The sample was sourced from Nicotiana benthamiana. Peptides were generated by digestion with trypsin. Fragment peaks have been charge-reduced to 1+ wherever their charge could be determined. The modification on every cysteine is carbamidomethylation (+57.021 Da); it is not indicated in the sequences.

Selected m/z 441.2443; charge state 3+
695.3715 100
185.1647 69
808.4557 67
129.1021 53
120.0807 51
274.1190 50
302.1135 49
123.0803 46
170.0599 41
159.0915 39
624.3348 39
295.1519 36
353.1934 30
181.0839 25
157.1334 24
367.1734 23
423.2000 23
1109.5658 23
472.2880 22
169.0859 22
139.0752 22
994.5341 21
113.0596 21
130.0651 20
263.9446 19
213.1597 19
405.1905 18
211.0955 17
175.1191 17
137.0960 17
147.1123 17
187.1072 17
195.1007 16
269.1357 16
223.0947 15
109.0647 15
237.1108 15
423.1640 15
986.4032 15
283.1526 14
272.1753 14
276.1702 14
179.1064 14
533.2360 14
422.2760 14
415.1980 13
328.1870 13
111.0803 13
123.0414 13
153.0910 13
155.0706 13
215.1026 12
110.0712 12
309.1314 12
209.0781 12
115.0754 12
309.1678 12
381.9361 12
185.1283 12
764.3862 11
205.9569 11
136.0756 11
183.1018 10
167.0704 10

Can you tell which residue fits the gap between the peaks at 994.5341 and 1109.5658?
Observed 115.0317, residue mass 115.0269, matched to aspartate (D).

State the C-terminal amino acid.
Lysine (K)

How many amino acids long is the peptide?
11 amino acid residues.

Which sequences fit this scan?
IVDWLASDFKK, 0.99

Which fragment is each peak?
120.0807,immonium F
129.1021,y1-H2O
147.1123,y1
159.0915,immonium W
185.1647,a2
213.1597,b2
328.1870,b3
415.1980,int(DWL)
422.2760,y3
624.3348,y5
695.3715,y6
808.4557,y7
994.5341,y8
1109.5658,y9

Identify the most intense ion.
The annotation at m/z 695.3715 is y6, which stands for the last 6 residues (ASDFKK), charge 1+.

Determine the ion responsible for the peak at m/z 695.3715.
m/z 695.3715 = y6; the last 6 residues (ASDFKK), charge 1+.

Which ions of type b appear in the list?
b2 and b3.